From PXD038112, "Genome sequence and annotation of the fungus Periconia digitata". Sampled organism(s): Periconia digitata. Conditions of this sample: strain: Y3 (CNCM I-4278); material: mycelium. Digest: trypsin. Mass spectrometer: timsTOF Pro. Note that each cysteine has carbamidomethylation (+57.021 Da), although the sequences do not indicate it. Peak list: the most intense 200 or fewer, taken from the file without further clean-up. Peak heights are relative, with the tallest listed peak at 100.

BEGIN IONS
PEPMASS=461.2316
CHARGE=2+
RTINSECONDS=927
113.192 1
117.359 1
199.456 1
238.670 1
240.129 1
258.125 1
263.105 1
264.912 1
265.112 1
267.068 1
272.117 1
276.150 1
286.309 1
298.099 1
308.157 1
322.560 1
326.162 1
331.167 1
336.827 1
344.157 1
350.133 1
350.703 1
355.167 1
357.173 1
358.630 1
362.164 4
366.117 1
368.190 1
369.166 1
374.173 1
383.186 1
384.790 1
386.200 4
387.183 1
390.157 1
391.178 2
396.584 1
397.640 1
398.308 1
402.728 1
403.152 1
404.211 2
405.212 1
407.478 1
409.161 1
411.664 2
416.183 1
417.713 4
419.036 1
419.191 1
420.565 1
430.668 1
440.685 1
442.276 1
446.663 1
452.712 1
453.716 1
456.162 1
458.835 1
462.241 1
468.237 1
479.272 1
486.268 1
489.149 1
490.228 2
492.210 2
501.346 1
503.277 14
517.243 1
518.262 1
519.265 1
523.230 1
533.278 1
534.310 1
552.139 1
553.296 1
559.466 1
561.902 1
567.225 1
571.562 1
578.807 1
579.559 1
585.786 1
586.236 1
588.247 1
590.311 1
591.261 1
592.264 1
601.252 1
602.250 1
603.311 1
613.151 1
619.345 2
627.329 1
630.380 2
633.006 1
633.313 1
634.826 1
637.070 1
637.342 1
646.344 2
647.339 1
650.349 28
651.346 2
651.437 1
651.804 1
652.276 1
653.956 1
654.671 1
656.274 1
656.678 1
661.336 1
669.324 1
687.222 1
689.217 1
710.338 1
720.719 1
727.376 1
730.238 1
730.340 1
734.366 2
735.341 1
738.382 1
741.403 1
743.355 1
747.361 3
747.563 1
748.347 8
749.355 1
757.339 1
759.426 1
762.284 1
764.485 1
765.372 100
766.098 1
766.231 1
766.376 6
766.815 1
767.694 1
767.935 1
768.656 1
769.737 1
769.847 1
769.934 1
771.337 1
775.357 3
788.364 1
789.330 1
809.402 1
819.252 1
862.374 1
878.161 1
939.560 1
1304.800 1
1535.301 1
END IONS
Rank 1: GVDFVQEK 0.99
Modifications: none
Elemental formula: C41H64N10O14
Monoisotopic mass: 920.4603 Da
Precursor mass error: -12.7 ppm
Intensity explained: 65%
Cleavages seen: 6 of 7
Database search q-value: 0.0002
Protein match: DNA damage-responsive protein 48 (PDIGIT_LOCUS15059, A0A9W4UU29)
Taxon: Periconia digitata
Peak labels: y2+ 276.150, VQE internal 357.173, y6++ 383.186, y3-H2O+ 386.200, y3-NH3+ 387.183, y3+ 404.211, y3+ 13C 405.212, b4+ 419.191, DFVQ internal 490.228, y4+ 503.277, b5+ 518.262, y5-NH3+ 633.313, y5+ 650.349, y6-H2O+ 747.361, y6-NH3+ 748.347, y6-NH3+ 13C 749.355, b7-H2O+ 757.339, y6+ 765.372, y6+ 13C 766.376, b7+ 775.357